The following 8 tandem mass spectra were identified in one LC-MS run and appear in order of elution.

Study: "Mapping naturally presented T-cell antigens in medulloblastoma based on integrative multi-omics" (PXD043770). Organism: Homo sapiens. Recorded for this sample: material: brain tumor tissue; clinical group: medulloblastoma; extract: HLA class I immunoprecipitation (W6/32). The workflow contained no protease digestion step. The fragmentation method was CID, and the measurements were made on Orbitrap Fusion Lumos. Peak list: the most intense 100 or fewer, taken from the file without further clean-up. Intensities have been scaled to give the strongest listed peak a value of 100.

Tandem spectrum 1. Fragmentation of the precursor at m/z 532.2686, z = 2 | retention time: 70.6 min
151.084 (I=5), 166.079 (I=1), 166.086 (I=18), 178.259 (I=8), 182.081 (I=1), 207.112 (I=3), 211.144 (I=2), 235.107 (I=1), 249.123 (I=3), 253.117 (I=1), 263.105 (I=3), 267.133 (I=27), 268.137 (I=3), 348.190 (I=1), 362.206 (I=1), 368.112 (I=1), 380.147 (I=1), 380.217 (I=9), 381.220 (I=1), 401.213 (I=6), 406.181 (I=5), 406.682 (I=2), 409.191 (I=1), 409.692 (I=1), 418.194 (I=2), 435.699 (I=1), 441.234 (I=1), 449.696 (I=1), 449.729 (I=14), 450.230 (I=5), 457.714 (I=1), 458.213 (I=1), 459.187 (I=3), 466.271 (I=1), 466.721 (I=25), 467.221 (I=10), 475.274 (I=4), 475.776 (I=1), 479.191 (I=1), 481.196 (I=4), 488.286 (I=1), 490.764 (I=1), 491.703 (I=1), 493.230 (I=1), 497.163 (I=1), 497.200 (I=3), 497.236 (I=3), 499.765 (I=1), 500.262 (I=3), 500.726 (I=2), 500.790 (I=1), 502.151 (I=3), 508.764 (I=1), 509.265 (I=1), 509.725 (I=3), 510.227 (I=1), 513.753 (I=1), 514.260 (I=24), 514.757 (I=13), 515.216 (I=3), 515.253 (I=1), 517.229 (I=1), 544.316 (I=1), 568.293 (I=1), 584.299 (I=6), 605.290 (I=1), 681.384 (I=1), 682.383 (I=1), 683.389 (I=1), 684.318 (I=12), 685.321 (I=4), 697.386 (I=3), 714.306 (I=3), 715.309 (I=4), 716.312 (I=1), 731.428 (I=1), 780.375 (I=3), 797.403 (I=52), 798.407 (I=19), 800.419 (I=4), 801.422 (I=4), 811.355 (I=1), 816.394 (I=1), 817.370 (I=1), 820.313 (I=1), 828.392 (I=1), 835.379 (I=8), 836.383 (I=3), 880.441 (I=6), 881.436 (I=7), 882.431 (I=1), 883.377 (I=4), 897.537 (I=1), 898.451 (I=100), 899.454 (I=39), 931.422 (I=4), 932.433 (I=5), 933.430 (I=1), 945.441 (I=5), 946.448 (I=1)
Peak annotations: y1+ at 166.086, y2+ at 267.133, y3+ at 380.217, b2+ at 211.144, b4+ at 441.234, b6+ at 684.318, b7+ at 797.403, b8+ at 898.451, y2-H2O+ at 249.123, y3-H2O+ at 362.206, y5-H2O+ at 605.290, y7-H2O+ at 835.379, y8-H2O+ at 932.433, b7-NH3+ at 780.375, b8-H2O+ at 880.441, y2+ 13C at 268.137, y3+ 13C at 381.220, b6+ 13C at 685.321, b7+ 13C at 798.407, y7-H2O+ 13C at 836.383, b8+ 13C at 899.454, y8-H2O+ 13C at 933.430
Candidate sequences:
1. LPTENELTF (0.99)
Measured neutral mass: 1062.523 Da
Likely interfering peptide: IPDEIIDM[Oxidation]V/2 at m/z 530.76, with y3+ at 380.147, y4+ at 493.230, b5+ at 568.293, b6+ at 681.384

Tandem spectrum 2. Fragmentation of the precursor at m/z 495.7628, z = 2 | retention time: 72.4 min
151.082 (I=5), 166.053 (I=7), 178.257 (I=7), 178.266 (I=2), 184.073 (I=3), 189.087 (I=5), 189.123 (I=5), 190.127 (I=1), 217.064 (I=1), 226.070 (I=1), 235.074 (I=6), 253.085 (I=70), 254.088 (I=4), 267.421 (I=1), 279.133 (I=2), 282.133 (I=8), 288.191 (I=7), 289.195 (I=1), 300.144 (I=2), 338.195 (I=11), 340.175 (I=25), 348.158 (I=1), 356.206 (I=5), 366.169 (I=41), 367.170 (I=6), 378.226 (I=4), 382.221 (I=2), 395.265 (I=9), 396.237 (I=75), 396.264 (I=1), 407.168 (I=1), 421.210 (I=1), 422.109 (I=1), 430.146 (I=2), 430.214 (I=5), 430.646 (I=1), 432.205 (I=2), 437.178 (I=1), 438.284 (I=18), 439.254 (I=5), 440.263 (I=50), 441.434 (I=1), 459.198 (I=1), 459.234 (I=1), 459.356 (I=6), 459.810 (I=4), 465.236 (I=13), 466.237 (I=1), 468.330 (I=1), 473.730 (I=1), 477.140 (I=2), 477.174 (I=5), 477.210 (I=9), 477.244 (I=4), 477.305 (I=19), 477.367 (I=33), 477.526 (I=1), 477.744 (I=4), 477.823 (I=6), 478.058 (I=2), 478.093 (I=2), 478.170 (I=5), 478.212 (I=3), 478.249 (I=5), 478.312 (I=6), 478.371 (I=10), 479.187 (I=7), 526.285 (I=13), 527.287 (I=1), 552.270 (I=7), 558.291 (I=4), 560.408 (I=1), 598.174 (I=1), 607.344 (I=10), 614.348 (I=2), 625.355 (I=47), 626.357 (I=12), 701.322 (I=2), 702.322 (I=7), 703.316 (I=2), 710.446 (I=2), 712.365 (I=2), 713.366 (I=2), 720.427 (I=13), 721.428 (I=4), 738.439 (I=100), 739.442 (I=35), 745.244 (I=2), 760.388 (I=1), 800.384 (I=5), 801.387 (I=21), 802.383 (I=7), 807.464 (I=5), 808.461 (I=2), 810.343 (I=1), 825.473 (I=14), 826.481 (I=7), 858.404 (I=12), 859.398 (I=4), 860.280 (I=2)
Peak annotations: y1+ at 166.053, y2+ at 253.085, y3+ at 366.169, y4+ at 465.236, y5+ at 552.270, b4+ at 439.254, b5+ at 526.285, b6+ at 625.355, b7+ at 738.439, b8+ at 825.473, y2-CH4SO+ at 189.087, y2-H2O+ at 235.074, y3-H2O+ at 348.158, b6-H2O+ at 607.344, b7-H2O+ at 720.427, b8-H2O+ at 807.464, a7+ at 710.446, y2+ 13C at 254.088, y3+ 13C at 367.170, y4+ 13C at 466.237, b5+ 13C at 527.287, b6+ 13C at 626.357, b7-H2O+ 13C at 721.428, b7+ 13C at 739.442, b8-H2O+ 13C at 808.461, b8+ 13C at 826.481
Candidate sequences:
1. LPDLSVISM[Oxidation] (0.99)
Measured neutral mass: 989.511 Da

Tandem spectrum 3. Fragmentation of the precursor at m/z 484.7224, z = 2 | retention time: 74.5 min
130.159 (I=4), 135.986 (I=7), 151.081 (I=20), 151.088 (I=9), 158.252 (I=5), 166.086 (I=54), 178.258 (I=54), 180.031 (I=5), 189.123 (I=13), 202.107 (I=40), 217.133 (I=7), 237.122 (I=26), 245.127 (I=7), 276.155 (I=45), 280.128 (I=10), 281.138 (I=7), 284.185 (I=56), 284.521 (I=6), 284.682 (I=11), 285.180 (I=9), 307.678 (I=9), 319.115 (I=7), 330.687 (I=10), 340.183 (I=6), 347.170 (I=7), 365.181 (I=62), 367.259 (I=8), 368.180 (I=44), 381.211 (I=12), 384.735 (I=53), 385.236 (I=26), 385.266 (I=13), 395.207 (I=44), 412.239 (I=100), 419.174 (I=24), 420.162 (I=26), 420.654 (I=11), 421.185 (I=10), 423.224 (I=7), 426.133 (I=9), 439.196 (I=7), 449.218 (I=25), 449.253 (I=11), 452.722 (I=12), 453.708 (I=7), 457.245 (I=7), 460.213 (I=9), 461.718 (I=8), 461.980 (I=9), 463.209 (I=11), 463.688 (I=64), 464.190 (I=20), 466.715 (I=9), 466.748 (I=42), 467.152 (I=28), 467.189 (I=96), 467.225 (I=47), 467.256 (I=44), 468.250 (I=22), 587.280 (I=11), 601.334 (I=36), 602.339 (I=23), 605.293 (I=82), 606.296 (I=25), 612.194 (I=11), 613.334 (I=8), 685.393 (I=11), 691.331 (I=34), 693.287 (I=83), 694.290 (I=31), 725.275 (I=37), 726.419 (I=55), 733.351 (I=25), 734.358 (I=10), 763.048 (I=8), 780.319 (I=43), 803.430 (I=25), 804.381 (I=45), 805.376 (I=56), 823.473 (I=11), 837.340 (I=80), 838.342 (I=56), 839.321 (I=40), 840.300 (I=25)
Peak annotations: y2+ at 189.123, y3+ at 276.155, y4+ at 423.224, b2+ at 245.127, b6+ at 693.287, b7+ at 780.319, b8+ at 837.340, a2+ at 217.133, b6+ 13C at 694.290, b8+ 13C at 838.342
Candidate sequences:
1. FPDEGFSGL (0.90)
Measured neutral mass: 967.430 Da

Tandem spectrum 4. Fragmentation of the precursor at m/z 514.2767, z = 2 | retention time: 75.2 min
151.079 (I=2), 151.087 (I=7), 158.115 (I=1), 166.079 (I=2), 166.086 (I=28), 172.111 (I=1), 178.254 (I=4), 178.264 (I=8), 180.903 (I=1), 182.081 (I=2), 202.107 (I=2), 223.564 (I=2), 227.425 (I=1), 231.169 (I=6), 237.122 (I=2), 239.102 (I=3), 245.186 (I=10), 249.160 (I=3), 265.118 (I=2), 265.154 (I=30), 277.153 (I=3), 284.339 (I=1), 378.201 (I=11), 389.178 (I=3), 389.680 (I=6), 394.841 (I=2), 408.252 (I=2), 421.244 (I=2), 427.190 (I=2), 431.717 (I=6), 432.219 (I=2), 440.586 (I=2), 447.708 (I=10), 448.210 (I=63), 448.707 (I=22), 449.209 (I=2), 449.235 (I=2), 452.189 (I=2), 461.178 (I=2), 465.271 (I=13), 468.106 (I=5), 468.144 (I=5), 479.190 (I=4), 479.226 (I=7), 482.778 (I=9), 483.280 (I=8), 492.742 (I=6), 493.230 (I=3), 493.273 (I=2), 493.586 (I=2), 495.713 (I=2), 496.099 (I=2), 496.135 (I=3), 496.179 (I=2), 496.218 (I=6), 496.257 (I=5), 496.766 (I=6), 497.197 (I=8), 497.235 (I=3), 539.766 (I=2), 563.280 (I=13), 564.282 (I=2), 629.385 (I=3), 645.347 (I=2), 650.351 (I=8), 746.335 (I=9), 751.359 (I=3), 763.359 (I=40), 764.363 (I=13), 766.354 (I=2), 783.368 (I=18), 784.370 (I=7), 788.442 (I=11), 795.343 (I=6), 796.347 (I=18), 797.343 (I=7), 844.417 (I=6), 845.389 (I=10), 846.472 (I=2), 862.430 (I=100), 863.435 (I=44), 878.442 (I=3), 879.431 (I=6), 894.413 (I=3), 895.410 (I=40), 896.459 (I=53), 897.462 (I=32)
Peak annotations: y2+ at 245.186, y3+ at 408.252, y4+ at 465.271, y6+ at 650.351, b2+ at 265.118, b3+ at 378.201, b5+ at 563.280, b7+ at 783.368, b8+ at 896.459, b8-H2O+ at 878.442, b8-NH3+ at 879.431, a2+ at 237.122, b5+ 13C at 564.282, b7+ 13C at 784.370, b8+ 13C at 897.462
Candidate sequences:
1. TYIGQGYII (0.99)
Measured neutral mass: 1026.539 Da
Likely interfering peptide: TYLDNGVVF/2 at m/z 514.26, with y1+ at 166.086, y2+ at 265.154, y4+ at 421.244, b4+ at 493.230, b7+ at 763.359, b8+ at 862.430

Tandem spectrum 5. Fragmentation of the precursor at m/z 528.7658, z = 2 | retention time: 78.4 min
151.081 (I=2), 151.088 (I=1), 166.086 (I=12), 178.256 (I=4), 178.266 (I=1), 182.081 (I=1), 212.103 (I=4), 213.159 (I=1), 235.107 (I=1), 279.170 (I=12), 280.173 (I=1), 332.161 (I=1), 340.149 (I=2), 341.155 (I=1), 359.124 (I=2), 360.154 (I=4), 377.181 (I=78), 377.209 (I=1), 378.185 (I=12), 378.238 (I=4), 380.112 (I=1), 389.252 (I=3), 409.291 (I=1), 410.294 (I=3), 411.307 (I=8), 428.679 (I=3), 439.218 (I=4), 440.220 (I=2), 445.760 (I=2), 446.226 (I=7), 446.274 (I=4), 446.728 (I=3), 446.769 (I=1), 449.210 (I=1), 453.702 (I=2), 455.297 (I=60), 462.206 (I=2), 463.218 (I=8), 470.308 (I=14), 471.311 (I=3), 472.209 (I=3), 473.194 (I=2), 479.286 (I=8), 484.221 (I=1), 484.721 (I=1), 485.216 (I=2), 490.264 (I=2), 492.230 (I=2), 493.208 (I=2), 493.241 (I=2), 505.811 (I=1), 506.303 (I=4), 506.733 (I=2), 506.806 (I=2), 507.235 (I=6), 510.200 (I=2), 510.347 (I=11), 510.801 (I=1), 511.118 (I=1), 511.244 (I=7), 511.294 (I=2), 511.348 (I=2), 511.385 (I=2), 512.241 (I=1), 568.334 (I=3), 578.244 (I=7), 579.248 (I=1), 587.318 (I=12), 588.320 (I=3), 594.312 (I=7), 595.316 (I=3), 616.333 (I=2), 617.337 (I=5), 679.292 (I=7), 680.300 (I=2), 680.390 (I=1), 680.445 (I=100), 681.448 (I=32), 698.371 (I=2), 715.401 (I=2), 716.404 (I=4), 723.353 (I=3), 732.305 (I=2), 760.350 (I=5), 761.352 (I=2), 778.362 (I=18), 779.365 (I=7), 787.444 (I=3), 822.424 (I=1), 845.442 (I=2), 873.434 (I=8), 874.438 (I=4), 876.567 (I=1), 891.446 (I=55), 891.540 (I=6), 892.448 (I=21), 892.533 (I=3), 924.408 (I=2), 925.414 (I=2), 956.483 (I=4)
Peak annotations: y1+ at 166.086, y2+ at 279.170, y3+ at 378.238, y4+ at 479.286, y5+ at 594.312, y6+ at 723.353, y7+ at 822.424, b2+ at 235.107, b4+ at 463.218, b5+ at 578.244, b6+ at 679.292, b7+ at 778.362, b8+ at 891.446, b7-H2O+ at 760.350, b8-H2O+ at 873.434, y2+ 13C at 280.173, b5+ 13C at 579.248, y5+ 13C at 595.316, b6+ 13C at 680.300, b7-H2O+ 13C at 761.352, b7+ 13C at 779.365, b8-H2O+ 13C at 874.438, b8+ 13C at 892.448
Candidate sequences:
1. AYVEDTVLF (0.99)
Measured neutral mass: 1055.517 Da
Likely interfering peptide: RISLPLPNF/2 at m/z 528.81, with y3+ at 377.181, b4+ at 470.308, y4+ at 490.264, y5+ at 587.318, b6+ at 680.445, b8+ at 891.540

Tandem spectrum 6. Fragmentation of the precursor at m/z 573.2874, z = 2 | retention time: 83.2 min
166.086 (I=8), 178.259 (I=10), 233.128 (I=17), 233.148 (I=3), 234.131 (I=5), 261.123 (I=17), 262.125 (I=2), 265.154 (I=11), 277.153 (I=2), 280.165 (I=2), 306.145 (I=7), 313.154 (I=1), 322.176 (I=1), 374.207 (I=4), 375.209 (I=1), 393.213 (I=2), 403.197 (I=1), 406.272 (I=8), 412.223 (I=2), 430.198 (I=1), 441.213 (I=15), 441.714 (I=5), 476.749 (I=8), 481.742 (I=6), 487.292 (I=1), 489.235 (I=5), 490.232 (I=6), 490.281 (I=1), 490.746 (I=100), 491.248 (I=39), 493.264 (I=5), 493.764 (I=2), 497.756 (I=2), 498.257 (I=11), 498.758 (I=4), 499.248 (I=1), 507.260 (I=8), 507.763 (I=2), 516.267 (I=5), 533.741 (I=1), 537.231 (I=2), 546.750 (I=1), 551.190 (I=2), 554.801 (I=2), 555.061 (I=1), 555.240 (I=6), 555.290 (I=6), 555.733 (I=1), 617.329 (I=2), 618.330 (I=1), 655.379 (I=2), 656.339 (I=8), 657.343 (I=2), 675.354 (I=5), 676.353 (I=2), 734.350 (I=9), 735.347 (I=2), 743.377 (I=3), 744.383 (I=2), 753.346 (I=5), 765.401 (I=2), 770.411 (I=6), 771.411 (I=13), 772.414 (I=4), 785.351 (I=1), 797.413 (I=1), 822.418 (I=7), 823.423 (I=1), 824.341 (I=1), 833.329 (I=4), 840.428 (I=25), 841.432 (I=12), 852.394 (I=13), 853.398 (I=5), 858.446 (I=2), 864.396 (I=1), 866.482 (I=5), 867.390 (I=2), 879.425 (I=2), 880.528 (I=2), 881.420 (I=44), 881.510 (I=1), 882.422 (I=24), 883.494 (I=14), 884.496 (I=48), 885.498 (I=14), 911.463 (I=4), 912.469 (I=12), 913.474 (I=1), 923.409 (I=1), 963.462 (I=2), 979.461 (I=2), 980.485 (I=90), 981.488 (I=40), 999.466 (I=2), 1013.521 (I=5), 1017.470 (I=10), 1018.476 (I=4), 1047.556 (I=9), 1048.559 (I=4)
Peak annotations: y1+ at 166.086, y6+ at 743.377, y7+ at 840.428, b3+ at 306.145, b4+ at 403.197, b8+ at 867.390, b9+ at 980.485, internal PFM[Oxidation]AVL at 675.354, internal PFM[Oxidation]AVL 13C at 676.353, y6+ 13C at 744.383, y7+ 13C at 841.432, b9+ 13C at 981.488
Candidate sequences:
1. FTGPFM[Oxidation]AVLF (0.90)
Measured neutral mass: 1144.560 Da
Likely interfering peptide: PYLDKFFTL/2 at m/z 572.31, with y2+ at 233.148, b2+ at 261.123, b3+ at 374.207, b4+ at 489.235, b5+ at 617.329, y5+ at 655.379, y6+ at 770.411, y7+ at 883.494, b7+ at 911.463

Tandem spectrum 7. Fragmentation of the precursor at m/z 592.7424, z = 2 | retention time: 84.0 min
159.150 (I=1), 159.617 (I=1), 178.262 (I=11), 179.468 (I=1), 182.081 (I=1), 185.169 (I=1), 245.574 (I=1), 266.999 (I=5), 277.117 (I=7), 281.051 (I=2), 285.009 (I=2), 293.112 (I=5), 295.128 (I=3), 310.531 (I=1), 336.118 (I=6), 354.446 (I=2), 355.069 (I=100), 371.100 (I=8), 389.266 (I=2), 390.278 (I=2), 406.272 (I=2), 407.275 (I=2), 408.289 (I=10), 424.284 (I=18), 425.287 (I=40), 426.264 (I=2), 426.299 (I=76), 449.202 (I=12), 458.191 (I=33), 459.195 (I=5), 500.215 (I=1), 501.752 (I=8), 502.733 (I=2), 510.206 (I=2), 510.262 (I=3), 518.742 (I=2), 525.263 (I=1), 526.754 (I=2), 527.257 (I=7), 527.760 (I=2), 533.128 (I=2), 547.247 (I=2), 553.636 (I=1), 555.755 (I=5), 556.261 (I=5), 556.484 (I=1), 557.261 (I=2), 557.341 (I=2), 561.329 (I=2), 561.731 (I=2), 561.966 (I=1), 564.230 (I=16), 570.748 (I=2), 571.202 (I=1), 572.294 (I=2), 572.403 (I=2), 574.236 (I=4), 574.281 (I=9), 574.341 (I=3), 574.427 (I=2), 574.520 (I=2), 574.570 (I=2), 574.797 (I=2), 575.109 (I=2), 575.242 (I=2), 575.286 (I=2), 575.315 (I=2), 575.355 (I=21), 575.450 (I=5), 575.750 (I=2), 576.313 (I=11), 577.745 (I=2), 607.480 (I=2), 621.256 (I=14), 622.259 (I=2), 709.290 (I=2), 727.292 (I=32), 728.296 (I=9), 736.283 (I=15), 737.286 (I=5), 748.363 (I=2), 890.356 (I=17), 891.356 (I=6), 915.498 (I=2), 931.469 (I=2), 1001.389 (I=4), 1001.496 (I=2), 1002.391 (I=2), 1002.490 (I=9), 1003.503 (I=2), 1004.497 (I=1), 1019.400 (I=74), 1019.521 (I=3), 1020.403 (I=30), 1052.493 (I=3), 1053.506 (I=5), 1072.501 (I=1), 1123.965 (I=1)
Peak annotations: y2+ at 295.128, y3+ at 458.191, y4+ at 621.256, y5+ at 736.283, b3+ at 336.118, b4+ at 449.202, b5+ at 564.230, b6+ at 727.292, b7+ at 890.356, b8+ at 1019.400, y2-H2O+ at 277.117, b8-H2O+ at 1001.389, internal DYYE at 571.202, y3+ 13C at 459.195, y4+ 13C at 622.259, b6+ 13C at 728.296, y5+ 13C at 737.286, b7+ 13C at 891.356, b8-H2O+ 13C at 1002.391, b8+ 13C at 1020.403
Candidate sequences:
1. DGYIDYYEF (0.99)
Measured neutral mass: 1183.470 Da

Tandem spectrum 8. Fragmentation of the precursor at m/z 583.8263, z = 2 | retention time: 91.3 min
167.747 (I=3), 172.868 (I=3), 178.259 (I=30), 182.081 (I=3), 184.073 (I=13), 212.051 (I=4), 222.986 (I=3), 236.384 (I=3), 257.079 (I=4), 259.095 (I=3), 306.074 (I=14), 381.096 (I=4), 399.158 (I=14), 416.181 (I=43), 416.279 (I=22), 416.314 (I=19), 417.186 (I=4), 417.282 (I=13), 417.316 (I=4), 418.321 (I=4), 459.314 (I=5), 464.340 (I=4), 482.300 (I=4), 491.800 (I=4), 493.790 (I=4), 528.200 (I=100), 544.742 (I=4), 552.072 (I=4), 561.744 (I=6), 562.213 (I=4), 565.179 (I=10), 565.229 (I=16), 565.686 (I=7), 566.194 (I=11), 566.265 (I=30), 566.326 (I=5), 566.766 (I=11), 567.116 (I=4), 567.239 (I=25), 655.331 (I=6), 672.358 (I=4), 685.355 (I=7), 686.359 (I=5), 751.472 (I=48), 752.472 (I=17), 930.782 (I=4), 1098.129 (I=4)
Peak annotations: y1+ at 182.081, y3+ at 416.181, y6+ at 685.355, b5+ at 482.300, b8+ at 751.472, y3+ 13C at 417.186, y6+ 13C at 686.359, b8+ 13C at 752.472
Candidate sequences:
1. VPVSVVGIFSY (0.90)
Measured neutral mass: 1165.638 Da